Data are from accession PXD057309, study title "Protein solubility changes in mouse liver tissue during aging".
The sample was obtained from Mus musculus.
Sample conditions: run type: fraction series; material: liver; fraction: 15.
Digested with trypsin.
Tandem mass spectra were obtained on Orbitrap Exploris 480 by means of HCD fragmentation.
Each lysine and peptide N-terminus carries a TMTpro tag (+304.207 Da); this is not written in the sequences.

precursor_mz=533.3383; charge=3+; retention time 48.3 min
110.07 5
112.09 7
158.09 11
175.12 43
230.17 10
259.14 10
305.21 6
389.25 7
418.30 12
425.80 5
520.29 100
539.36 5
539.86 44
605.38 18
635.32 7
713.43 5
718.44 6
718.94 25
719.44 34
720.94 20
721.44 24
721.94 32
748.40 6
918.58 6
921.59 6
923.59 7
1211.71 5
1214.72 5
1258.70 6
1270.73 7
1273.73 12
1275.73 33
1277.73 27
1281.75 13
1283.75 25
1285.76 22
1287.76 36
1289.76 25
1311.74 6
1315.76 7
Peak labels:
- 175.12: y1
- 389.25: y3
- 520.29: y4
- 635.32: y5
- 748.40: y6
- 418.30: b1
- 425.80: b2²⁺
- 539.86: b4²⁺
- 605.38: b5²⁺
- 158.09: y1-NH3
- 259.14: y2-NH3
- 112.09: immonium R-NH3
- 305.21: tag ion
Ranking:
  LKLDMLTR	99%
Theoretical neutral mass: 1596.9882 Da
Precursor mass error: +3.0 ppm
Intensity explained: 40%
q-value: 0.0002
Protein match: RAD50-interacting protein 1 (Rint1, Q8BZ36)
Observed mass: 1596.993 Da
Order not fixed by the main ion series: L6-T7